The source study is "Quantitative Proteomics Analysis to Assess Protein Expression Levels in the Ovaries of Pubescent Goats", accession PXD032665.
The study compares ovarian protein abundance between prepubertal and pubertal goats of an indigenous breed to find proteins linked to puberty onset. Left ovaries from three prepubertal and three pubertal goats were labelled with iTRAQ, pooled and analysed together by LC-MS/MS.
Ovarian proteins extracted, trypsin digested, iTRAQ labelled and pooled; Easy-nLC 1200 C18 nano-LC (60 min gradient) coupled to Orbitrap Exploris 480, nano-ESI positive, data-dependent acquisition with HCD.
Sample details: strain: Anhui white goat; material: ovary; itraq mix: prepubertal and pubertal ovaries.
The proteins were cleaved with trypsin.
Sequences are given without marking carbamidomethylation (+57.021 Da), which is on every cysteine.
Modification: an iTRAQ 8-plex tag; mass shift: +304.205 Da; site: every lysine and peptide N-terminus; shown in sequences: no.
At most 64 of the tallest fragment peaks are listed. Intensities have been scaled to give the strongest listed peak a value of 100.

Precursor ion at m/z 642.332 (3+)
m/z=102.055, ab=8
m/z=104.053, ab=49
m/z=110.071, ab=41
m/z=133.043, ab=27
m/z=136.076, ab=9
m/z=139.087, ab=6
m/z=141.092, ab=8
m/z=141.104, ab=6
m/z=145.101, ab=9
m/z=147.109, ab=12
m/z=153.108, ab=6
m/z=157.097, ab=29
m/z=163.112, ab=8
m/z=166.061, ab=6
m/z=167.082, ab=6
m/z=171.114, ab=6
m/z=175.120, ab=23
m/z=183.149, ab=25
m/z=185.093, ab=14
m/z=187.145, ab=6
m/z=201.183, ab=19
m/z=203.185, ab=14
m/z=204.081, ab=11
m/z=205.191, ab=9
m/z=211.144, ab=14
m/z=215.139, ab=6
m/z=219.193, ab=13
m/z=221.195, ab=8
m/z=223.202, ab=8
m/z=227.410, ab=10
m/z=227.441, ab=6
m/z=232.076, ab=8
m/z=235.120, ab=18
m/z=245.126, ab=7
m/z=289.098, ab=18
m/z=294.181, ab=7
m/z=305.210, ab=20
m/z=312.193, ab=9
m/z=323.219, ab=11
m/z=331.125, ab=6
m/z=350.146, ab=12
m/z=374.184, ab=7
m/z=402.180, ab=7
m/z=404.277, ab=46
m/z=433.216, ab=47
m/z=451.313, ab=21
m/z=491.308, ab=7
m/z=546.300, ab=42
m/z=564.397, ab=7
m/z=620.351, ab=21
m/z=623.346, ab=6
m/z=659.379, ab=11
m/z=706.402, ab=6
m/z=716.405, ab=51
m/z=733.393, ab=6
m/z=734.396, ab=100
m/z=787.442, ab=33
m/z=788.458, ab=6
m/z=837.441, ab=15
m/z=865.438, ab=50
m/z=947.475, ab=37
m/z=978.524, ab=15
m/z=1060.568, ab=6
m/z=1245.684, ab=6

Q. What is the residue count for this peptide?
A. The peptide is 15 residues long.

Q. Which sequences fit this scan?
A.
1. VSENMLCAGILGNSR, firm

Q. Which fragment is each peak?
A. 102.055: immonium E | 104.053: immonium M | 133.043: immonium C(cam) | 171.114: int(GI) | 175.120: y(1) | 204.081: int(CA-CO) | 232.076: int(CA) | 245.126: y(2)-NH3 | 289.098: int(CAG) | 305.210: whole tag | 331.125: int(SEN) | 402.180: int(LCAG) | 404.277: b(1) | 433.216: y(4) | 491.308: b(2) | 546.300: y(5) | 620.351: b(3) | 659.379: y(6) | 706.402: a(4) | 716.405: y(7) | 734.396: b(4) | 787.442: y(8) | 837.441: a(5) | 865.438: b(5) | 947.475: y(9) | 978.524: b(6) | 1060.568: y(10)

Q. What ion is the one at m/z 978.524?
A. Peak at m/z 978.524, assigned b(6): the first 6 residues (VSENML), charge 1+.